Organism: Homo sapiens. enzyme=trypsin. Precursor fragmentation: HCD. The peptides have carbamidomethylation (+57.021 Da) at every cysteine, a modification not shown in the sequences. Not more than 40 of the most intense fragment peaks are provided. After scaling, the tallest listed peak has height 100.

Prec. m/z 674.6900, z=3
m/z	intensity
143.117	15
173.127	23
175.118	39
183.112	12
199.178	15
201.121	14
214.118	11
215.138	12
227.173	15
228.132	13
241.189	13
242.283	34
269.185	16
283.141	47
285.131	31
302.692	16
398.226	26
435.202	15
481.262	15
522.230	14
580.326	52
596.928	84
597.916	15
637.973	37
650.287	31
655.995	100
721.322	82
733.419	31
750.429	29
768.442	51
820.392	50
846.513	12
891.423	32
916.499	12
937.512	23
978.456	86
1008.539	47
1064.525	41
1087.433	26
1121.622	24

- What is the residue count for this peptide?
  Residue count: 18.

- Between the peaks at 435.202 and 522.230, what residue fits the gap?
  The match is serine (S): gap 87.028, residue mass 87.032.

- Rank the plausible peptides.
  #1 [Acetyl]-LLETVLGYISAVAQSMER, probability 99%

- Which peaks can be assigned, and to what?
  173.127: int. TV-CO, 175.118: y1, 183.112: int. TV-H2O, 201.121: int. TV, 241.189: a2, 269.185: b2, 398.226: b3, 435.202: y3, 481.262: b4-H2O, 522.230: y4, 580.326: b5-H2O, 650.287: y5, 721.322: y6, 750.429: b7-H2O, 768.442: b7, 820.392: y7, 891.423: y8, 978.456: y9

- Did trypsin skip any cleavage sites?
  There are none.

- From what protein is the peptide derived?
  HEAT repeat-containing protein 1 (HEATR1, Q9H583), residues 1550 to 1567.